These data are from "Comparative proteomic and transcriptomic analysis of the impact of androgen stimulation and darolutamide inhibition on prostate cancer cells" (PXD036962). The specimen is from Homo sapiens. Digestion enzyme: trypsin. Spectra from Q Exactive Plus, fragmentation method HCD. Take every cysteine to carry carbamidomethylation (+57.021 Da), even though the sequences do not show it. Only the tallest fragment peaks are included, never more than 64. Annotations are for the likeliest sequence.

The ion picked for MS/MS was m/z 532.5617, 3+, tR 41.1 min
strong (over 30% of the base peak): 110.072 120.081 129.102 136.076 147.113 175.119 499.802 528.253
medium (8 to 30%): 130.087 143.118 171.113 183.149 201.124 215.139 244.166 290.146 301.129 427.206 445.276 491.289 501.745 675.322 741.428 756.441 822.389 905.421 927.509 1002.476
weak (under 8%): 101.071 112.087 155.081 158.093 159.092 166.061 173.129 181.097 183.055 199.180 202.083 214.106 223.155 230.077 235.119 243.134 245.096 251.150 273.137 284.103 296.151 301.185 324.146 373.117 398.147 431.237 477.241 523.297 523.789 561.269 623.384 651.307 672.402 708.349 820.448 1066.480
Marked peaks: y(1) +R (175.119) | y(2) +D (290.146) | y(3) +H (427.206) | y(3)(2+) (214.106) | y(4) +T (528.253) | y(5) +F (675.322) | y(6) +F (822.389) | y(8) +PM[+15.9949] (1066.480) | b(2) +ND (230.077) | y(1)-NH3 (158.093) | y(7)-CH4SO (905.421) | y(8)-CH4SO (1002.476) | a(2) (202.083) | internal HP (235.119) | internal PM[+15.9949] (245.096) | internal YH-CO (273.137) | internal YH (301.129) | immonium H (110.072) | immonium R-NH3 (112.087) | immonium F (120.081) | immonium Y (136.076)
Ranking:
- NDYHPM[+15.9949]FFTHDR, confident, 99%
Calculated monoisotopic mass: 1594.6623 Da
Error: +0.6 ppm
Explained intensity: 50%
Backbone bonds with an ion: 8 of 11
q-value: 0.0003
Residues whose order the peaks leave open: N1-D2, Y3-H4, P5-M6